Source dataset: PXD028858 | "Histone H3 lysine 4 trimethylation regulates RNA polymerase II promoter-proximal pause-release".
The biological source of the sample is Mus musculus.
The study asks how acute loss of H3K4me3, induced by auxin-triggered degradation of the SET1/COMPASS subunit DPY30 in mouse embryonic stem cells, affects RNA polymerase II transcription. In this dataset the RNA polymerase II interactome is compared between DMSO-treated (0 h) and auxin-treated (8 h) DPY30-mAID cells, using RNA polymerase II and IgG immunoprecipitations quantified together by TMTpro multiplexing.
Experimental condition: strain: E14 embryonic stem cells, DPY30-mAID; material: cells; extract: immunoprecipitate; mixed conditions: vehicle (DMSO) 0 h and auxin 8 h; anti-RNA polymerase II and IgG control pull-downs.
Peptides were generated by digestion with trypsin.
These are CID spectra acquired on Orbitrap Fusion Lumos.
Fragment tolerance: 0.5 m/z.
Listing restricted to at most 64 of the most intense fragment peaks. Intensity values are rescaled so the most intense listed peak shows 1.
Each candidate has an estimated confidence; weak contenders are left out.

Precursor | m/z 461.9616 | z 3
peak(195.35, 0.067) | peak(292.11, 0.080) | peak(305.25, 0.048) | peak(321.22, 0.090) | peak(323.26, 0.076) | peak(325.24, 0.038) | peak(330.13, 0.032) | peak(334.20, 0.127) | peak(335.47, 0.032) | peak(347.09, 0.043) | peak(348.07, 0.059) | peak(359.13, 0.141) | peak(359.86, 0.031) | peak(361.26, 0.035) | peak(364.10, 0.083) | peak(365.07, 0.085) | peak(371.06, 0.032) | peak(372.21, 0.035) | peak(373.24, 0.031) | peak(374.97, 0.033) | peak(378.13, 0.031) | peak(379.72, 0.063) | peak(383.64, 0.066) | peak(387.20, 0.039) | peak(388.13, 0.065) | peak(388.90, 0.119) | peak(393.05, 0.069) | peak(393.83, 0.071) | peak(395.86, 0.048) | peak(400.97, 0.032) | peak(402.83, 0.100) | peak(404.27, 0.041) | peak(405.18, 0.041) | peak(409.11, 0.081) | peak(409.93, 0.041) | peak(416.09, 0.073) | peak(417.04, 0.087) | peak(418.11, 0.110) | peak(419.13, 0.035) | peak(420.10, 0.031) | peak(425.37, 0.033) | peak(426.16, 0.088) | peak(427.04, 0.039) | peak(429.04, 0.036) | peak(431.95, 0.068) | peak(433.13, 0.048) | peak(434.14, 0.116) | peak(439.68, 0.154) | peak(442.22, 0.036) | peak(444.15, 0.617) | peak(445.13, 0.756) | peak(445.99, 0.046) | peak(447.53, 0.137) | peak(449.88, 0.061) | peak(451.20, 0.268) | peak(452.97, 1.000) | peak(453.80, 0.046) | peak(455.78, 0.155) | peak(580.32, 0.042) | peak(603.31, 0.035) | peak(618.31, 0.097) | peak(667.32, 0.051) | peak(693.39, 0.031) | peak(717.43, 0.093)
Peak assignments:
  334.20 y3 2+
  359.13 b4 2+
  402.83 b5 2+
  418.11 b1
  419.13 b1 13C
  434.14 y1-NH3
  451.20 y1
  580.32 y2
  618.31 b3
  667.32 y3
  717.43 b4
Candidate: (+304.21)-ITVVSEK(+304.21), 90%
Precursor error: -0.0 ppm
Explained intensity: 18%
Cleavages seen: 5 of 6
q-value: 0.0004
Stretches of unproven order: T2-V3